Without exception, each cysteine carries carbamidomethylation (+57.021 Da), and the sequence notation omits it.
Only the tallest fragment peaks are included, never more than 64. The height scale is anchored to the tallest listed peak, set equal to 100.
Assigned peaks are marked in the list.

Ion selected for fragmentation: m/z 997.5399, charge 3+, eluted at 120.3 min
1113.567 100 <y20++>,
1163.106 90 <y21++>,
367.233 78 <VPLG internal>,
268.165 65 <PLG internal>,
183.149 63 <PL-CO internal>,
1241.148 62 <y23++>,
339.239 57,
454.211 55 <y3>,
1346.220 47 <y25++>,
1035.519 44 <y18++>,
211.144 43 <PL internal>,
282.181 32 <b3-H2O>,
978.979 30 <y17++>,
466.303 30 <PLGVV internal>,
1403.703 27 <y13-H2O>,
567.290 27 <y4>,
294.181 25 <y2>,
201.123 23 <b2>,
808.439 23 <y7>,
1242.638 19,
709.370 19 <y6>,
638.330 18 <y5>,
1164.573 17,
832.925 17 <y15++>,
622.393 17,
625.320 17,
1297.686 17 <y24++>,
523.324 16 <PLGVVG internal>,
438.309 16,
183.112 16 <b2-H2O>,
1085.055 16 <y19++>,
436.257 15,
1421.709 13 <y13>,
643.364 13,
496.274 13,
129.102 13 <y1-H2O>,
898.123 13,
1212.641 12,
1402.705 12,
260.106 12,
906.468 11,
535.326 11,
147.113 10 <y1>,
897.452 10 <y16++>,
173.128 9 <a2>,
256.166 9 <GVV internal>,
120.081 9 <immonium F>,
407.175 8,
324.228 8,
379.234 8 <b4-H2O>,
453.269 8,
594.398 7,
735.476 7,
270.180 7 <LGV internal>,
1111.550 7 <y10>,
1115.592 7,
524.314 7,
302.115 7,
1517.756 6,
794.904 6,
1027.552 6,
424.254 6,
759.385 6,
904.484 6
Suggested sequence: ISVPLGVVGVIYESRPNVTSDVAALCFK [0.99]
Mods: only the fixed ones | Elemental formula: C135H220N34O40S | Mass error: +1.1 ppm | Share of listed intensity explained: 75% | Cleavages seen: 20 of 27 | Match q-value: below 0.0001

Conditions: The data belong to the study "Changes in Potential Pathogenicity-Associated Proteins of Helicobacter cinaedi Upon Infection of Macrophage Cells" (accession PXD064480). The sample was prepared from Helicobacter cinaedi CCUG 18818 = ATCC BAA-847. The sample: strain: ATCC BAA-847. Digestion protease: trypsin. Tandem mass spectra were obtained on Q Exactive HF.